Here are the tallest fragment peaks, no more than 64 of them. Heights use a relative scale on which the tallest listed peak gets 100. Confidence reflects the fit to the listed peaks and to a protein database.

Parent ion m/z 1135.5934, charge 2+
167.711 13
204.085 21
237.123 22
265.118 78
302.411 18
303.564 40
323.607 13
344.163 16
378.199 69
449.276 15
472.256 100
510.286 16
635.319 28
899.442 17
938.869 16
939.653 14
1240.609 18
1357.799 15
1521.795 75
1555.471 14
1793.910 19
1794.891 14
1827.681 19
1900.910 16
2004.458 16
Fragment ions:
472.256,y4
635.319,y5 +Y
899.442,y7 +TY
1240.609,y10 +DII
1521.795,y13 +PLA
1793.910,y16 +SGQ
265.118,b2 +TY
378.199,b3 +L
237.123,a2
510.286,PLADI internal
ID: TYLVSGQPLADIITYYPPMK [0.90]
Elemental formula: C107H164N22O30S
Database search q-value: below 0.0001
Protein match: Prostaglandin E synthase 2 (PTGES2, Q66LN0)
Protein positions: 171-190
Measured neutral mass: 2269.172 Da

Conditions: Sample organism: Bos taurus. Sample conditions: strain: German Holstein; material: kidney cortex and medulla; medium: total mixed ration, 15% crude protein. Cleaved with trypsin. Instrument used: Q Exactive HF.